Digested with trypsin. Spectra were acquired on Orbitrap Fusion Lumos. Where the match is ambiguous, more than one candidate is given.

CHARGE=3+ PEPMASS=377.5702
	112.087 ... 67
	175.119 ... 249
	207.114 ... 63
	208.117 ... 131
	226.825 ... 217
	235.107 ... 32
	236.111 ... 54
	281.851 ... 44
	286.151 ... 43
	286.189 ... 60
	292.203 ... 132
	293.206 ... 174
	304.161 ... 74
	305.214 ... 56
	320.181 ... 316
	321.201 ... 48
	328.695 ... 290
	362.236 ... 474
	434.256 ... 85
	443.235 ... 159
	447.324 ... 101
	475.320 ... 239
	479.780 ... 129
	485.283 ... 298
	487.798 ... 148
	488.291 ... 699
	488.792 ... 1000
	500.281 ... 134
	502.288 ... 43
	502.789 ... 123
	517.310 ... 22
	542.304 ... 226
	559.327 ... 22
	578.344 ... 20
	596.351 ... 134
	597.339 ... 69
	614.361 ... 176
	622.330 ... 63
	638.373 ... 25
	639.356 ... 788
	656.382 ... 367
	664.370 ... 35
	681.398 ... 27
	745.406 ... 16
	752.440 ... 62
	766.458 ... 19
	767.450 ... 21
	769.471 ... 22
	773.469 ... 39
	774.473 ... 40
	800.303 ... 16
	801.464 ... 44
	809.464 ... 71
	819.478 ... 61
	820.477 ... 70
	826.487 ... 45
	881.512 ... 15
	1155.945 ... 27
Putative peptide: (tmtpro)-GIPVRER (probable, 95%)
Modifications: a TMTpro tag on the N-terminus | Backbone bonds with an ion: 5 of 6 | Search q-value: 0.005 | Precursor neutral mass: 1129.689 Da
Peaks accounted for:
* 112.087 = Imm-R-NH3
* 175.119 = y1
* 286.151 = y2-H2O
* 304.161 = y2
* 305.214 = tag ion
* 320.181 = y5-NH3^2
* 328.695 = y5^2
* 362.236 = b1
* 443.235 = y3-NH3
* 447.324 = a2
* 475.320 = b2
* 542.304 = y4-NH3
* 559.327 = y4
* 638.373 = y5-H2O
* 639.356 = y5-NH3
* 656.382 = y5
* 752.440 = y6-NH3
* 769.471 = y6